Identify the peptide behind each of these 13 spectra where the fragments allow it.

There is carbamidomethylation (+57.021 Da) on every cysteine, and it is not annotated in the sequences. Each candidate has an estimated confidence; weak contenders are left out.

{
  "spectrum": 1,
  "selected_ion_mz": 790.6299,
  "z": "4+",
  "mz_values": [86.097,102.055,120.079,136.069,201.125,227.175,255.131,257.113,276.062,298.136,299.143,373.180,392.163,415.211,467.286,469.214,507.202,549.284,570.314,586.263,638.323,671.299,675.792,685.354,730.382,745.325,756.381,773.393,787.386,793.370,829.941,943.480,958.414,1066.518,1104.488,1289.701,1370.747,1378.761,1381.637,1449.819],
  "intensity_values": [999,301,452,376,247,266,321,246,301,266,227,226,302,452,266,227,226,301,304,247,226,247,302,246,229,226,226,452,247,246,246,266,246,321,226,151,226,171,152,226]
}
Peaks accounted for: -
Putative peptide: none found

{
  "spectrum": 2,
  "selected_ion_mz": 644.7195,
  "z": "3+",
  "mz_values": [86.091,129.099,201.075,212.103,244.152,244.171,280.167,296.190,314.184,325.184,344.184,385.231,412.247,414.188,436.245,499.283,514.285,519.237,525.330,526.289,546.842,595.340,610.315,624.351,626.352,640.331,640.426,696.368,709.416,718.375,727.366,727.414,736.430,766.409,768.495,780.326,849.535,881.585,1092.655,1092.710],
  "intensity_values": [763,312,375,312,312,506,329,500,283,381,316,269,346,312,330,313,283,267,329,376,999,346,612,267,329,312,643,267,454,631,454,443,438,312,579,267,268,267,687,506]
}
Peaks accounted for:
y7: 768.495
y8 +I: 881.585
y10(2+) +PN: 546.842
b7-NH3: 610.315
Putative peptide: VTIAQGGVLPNIQAVLLPK at M+1
Confidence: long shot, 30%
Alternative assignments: MNILGLVVFAIVFGVALR [long shot, 10%]

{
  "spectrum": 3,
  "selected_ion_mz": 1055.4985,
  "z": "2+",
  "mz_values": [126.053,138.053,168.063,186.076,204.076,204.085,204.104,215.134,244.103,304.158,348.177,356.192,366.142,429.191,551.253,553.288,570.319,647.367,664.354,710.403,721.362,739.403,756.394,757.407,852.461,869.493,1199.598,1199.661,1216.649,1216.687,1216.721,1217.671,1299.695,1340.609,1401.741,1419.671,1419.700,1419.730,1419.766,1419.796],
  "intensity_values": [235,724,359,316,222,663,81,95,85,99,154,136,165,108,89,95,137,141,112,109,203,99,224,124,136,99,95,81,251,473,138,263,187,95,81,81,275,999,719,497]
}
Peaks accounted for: -
Putative peptide: none found

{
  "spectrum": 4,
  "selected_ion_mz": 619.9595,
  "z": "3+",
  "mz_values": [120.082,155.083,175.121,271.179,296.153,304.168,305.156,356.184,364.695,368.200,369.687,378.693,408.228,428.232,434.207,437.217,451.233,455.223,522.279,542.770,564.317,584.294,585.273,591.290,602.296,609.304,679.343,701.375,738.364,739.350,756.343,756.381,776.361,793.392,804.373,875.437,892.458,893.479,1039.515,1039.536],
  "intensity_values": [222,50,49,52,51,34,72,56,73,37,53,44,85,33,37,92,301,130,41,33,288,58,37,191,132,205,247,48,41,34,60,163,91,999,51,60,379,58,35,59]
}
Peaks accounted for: -
Putative peptide: unknown

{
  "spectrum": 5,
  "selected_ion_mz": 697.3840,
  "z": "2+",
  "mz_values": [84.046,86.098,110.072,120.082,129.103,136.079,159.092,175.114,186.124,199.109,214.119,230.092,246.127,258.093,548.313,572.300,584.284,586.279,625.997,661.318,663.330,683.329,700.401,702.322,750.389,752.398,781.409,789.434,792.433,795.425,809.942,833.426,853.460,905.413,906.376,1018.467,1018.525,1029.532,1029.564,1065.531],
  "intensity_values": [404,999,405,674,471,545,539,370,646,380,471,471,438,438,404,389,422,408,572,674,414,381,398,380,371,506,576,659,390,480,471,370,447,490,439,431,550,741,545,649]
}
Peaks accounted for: -
Putative peptide: none found

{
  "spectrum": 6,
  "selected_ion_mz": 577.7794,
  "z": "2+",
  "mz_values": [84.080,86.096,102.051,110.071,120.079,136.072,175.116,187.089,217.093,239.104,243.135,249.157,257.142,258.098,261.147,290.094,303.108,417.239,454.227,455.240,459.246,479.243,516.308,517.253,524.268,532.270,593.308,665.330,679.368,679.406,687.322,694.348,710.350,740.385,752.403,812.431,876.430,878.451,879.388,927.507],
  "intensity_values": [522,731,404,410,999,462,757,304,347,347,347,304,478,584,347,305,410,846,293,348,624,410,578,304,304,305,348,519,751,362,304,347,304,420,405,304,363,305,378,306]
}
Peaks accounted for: -
Putative peptide: unknown

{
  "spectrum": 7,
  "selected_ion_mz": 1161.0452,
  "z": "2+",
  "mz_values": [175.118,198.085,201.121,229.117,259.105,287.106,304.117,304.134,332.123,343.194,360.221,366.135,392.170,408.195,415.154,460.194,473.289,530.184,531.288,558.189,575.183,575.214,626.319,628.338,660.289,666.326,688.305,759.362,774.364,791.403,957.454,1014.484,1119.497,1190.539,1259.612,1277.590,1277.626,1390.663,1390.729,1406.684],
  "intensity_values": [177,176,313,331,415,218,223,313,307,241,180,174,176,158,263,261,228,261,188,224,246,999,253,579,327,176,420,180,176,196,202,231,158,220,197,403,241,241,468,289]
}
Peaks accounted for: -
Putative peptide: unidentified

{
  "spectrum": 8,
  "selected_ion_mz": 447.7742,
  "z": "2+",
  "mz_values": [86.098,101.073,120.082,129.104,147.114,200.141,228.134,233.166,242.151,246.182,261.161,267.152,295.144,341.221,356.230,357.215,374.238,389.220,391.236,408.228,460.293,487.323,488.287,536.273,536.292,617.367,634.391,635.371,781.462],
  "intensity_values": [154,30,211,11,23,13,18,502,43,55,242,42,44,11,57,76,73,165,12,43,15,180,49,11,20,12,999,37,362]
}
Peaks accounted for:
y1 +K: 147.114
y2 +V: 246.182
y3 +Q: 374.238
y4 +L: 487.323
y5 +F: 634.391
y6 +F: 781.462
y6(2+): 391.236
b2 +LF: 261.161
b3 +F: 408.228
y1-H2O: 129.104
y3-H2O: 356.230
y3-NH3: 357.215
y5-NH3: 617.367
a2: 233.166
int. QV-CO: 200.141
int. QV: 228.134
int. LQ: 242.151
int. FF-CO: 267.152
int. FF: 295.144
int. LQV: 341.221
int. FLQ: 389.220
int. FLQV: 488.287
Imm-L/I: 86.098
Imm-F: 120.082
Putative peptide: LFFLQVK
Confidence: near certain, 98%
Intensity explained: 97%

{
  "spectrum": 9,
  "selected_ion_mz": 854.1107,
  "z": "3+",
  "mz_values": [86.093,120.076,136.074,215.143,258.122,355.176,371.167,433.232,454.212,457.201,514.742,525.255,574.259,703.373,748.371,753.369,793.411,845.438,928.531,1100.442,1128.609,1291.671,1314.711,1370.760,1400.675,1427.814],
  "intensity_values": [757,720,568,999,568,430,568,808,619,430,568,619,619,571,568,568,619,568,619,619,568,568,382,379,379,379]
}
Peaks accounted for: -
Putative peptide: unknown

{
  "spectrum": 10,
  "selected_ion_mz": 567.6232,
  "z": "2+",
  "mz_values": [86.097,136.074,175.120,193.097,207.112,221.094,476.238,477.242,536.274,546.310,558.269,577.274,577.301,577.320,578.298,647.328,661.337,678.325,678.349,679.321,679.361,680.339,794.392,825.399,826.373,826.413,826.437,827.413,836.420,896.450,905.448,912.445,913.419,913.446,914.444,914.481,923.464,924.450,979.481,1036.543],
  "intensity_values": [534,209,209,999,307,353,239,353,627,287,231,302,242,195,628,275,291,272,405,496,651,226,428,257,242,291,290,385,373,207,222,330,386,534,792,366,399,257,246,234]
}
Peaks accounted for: -
Putative peptide: no reliable match

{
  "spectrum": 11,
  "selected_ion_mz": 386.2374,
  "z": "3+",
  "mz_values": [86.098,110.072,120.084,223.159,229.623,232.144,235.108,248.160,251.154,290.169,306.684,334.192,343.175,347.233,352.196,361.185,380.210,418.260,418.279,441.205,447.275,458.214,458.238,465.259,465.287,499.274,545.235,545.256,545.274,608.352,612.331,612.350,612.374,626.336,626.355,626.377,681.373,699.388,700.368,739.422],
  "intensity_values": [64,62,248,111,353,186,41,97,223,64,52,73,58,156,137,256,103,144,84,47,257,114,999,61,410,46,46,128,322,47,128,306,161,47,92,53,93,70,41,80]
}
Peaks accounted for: -
Putative peptide: no peptide assigned

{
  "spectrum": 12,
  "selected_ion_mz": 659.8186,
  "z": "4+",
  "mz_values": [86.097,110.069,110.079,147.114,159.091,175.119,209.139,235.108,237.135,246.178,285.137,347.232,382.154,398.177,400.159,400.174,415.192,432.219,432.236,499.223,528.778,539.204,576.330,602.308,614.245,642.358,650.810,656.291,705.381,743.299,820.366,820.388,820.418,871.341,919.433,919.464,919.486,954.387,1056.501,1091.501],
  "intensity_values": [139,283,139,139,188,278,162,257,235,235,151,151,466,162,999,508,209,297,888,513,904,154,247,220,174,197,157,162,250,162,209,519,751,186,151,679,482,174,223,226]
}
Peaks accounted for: -
Putative peptide: no reliable match

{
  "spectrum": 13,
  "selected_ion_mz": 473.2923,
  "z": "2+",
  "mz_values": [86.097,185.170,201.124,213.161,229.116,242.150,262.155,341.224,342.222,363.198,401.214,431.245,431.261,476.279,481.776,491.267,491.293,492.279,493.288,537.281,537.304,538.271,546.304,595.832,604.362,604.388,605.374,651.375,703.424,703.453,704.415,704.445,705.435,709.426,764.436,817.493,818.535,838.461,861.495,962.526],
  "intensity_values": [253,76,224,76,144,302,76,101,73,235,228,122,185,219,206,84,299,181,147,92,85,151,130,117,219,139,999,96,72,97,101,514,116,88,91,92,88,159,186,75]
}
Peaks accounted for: -
Putative peptide: no peptide assigned

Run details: In terms of species, the sample is from Homo sapiens. Tryptic digest of 4 µg cell lysate injected directly on a 2 m, 100 µm i.d. monolithic silica C18 capillary column; 8 h gradient at 500 nL/min; TripleTOF 5600; UniProt search, 1% FDR. Proteolysis was carried out with trypsin. Spectra from TripleTOF 5600.